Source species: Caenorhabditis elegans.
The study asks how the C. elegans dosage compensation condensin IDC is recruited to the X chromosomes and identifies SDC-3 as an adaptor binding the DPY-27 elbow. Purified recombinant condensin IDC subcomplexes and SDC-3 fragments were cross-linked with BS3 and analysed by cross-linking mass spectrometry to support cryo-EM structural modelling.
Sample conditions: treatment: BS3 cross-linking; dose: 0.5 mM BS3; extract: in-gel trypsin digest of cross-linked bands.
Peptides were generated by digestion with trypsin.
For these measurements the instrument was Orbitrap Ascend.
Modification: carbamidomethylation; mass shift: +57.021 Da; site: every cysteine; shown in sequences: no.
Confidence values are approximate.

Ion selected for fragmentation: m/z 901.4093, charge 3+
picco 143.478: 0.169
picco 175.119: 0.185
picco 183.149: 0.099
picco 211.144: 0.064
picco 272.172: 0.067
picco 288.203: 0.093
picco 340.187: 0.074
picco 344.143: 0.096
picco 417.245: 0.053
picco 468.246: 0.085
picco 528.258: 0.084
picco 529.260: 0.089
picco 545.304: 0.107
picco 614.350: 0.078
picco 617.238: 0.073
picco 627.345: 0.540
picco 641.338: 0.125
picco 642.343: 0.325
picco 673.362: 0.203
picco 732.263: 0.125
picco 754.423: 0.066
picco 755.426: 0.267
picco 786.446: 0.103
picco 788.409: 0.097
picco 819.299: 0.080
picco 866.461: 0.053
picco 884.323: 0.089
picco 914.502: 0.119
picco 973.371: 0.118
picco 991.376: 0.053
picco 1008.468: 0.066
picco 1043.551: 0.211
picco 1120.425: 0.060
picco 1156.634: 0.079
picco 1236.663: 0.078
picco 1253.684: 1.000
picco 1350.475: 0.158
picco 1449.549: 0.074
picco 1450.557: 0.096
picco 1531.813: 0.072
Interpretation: (+26)-MWSGEDSTAEDDVPLEQIQQEIR
Probability: 0.80
Precursor neutral mass: 2701.206 Da
Fragment annotation:
picco 143.478: 0.169 <?>
picco 175.119: 0.185 <y1>
picco 183.149: 0.099 <internal-PL-CO>
picco 211.144: 0.064 <internal-PL>
picco 272.172: 0.067 <?>
picco 288.203: 0.093 <y2>
picco 340.187: 0.074 <internal-PLE>
picco 344.143: 0.096 <b2>
picco 417.245: 0.053 <y3>
picco 468.246: 0.085 <internal-PLEQ>
picco 528.258: 0.084 <?>
picco 529.260: 0.089 <?>
picco 545.304: 0.107 <y4>
picco 614.350: 0.078 <?>
picco 617.238: 0.073 <b5>
picco 627.345: 0.540 <y10^2+>
picco 641.338: 0.125 <?>
picco 642.343: 0.325 <?>
picco 673.362: 0.203 <y5>
picco 732.263: 0.125 <b6>
picco 754.423: 0.066 <?>
picco 755.426: 0.267 <?>
picco 786.446: 0.103 <y6>
picco 788.409: 0.097 <?>
picco 819.299: 0.080 <b7>
picco 866.461: 0.053 <?>
picco 884.323: 0.089 <?>
picco 914.502: 0.119 <y7>
picco 973.371: 0.118 <b9-H2O>
picco 991.376: 0.053 <b9>
picco 1008.468: 0.066 <?>
picco 1043.551: 0.211 <y8>
picco 1120.425: 0.060 <b10>
picco 1156.634: 0.079 <y9>
picco 1236.663: 0.078 <y10-NH3>
picco 1253.684: 1.000 <y10>
picco 1350.475: 0.158 <b12>
picco 1449.549: 0.074 <b13>
picco 1450.557: 0.096 <b13 13C>
picco 1531.813: 0.072 <?>